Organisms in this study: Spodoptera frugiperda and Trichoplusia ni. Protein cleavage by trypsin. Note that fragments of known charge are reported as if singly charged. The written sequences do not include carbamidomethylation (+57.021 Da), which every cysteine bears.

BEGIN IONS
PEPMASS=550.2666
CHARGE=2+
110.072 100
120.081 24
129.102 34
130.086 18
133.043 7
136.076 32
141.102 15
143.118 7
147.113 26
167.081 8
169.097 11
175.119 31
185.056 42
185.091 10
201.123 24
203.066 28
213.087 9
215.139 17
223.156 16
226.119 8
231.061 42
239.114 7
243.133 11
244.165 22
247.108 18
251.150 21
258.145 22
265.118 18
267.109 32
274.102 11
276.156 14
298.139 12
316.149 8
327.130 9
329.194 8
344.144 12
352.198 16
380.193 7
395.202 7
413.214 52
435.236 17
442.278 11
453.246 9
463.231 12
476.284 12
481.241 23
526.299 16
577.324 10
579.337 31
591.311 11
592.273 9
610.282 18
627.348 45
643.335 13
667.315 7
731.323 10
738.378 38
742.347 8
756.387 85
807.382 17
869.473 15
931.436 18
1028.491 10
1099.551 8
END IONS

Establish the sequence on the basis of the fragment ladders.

The precursor at m/z 550.2666, charge 2+, has a neutral mass of 1098.519 Da.

y series from the C-terminal end, starting value H2O + H+ (19.018):
y1 147.113: +128.095 = K
y2 276.156: +129.043 = E
y3 413.214: +137.058 = H
y4 526.299: +113.085 = L/I
y5 627.348: +101.049 = T
y6 756.387: +129.039 = E
y7 869.473: +113.086 = L/I
Last y ion to MH+: 230.05 = perhaps D + D

b ladder, starting at 1.007 for a proton, read from the N-terminus:
b2 231.061: +230.054 = perhaps D + D
b3 344.144: +113.083 = L/I

Result: <230.054>LETLHEK, incomplete where a mass is shown. Read L as L or I.

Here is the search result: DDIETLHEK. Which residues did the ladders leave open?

DD weighs 230.054, for the gap of 230.054.
The peptide's calculated mass is 1098.519 Da.

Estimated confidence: 0.99
Ions assigned:
110.072: Imm-H
756.387: y6+
413.214: y3+
627.348: y5+
231.061: b2+
738.378: y6-H2O+
129.102: y1-H2O+
267.109: HE internal
203.066: a2+
147.113: y1+
481.241: ETLH internal
258.145: y2-H2O+
251.150: LH internal
130.086: y1-NH3+
215.139: TL internal
435.236: y7++
223.156: LH-CO internal
352.198: TLH internal
526.299: y4+
869.473: y7+
276.156: y2+
344.144: b3+
243.133: IE internal
316.149: a3+
239.114: HE-CO internal
380.193: LHE internal
395.202: y3-H2O+